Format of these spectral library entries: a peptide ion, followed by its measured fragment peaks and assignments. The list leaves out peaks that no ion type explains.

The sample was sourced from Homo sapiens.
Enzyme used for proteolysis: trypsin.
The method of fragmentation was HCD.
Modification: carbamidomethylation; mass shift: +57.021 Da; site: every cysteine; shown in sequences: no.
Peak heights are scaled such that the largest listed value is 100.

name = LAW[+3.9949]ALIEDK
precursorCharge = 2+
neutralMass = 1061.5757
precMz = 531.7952
m/z	INTENSITY	Ion
102.0555	17	Imm-E
129.1031	36	y1-H2O
130.0866	30	y1-NH3
147.1132	45	y1
157.1340	100	a2
159.0912	8	Imm-W
185.1290	66	b2
243.1335	7	internal IE
262.1434	31	y2
333.1573	7	internal AW[+3.9949]A
373.1716	18	y3-H2O
375.2030	21	b3
391.1818	31	y3
446.2412	9	b4
475.2520	11	y8++
504.2669	36	y4
617.3516	49	y5
688.3884	83	y6
861.4352	21	y7-NH3
878.4676	56	y7
949.5044	40	y8
$$$$
Estimated confidence: fairly high, 90%

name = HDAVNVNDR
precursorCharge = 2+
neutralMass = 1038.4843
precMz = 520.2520
m/z	INTENSITY	Ion
110.0721	100	Imm-H
112.0876	6	Imm-R-NH3
158.0927	9	y1-NH3
175.1193	67	y1
253.0935	44	b2
290.1457	11	y2
306.1223	11	b3-H2O
324.1295	9	b3
423.1982	7	b4
511.2462	31	precursor-H2O++
617.3036	13	y5
716.3713	14	y6
787.4082	41	y7
902.4343	47	y8
$$$$
Estimated confidence: high, 99%